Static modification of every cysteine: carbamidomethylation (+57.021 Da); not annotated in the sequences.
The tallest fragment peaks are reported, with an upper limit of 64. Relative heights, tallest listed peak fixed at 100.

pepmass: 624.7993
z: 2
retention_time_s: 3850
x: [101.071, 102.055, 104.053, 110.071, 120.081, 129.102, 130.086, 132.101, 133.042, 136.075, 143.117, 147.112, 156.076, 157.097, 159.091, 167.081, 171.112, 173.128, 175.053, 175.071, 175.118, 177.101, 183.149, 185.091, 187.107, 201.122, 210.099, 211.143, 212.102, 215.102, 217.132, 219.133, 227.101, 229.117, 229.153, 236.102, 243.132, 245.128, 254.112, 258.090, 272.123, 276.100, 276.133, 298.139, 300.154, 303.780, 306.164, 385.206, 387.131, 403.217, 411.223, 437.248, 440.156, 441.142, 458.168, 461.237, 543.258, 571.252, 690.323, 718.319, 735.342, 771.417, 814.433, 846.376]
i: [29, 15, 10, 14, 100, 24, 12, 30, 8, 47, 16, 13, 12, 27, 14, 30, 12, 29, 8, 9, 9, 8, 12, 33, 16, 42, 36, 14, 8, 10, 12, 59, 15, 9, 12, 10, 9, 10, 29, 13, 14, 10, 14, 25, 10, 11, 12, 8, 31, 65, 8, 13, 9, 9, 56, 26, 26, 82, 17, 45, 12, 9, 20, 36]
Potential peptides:
1) CPEALFQPSSL 99%
Precursor mass error: -1.3 ppm | Intensity explained: 65% | Backbone bonds with an ion: 9 of 10 | Protein: Actin, cytoplasmic 1-like (LOC116295044, A0A6P8I139) | Measured neutral mass: 1247.584 Da | Specificity: one end was not made by the enzyme | Order taken from the database: C1-P2
Annotated peaks:
imm. Q	101.071
imm. E	102.055
imm. F	120.081
y1	132.101
a1	133.042
internal PS-CO	157.097
internal PS-H2O	167.081
internal SS	175.071
internal PS	185.091
y2-H2O	201.122
y2	219.133
internal PE	227.101
internal PSS-H2O	254.112
b2	258.090
internal PSS	272.123
internal FQ	276.133
internal PEA	298.139
y3	306.164
y4-H2O	385.206
b3	387.131
y4	403.217
internal PEAL	411.223
b4-H2O	440.156
b4	458.168
internal EALF	461.237
a5	543.258
b5	571.252
a6	690.323
b6	718.319
b7	846.376

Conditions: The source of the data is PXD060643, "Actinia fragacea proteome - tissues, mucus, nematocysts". The sample comes from Actinia fragacea. Experimental condition: extract: SDT buffer protein extract, trypsin digest. Digestion protease: trypsin. Instrument used: Q Exactive HF. Fragmentation used: HCD.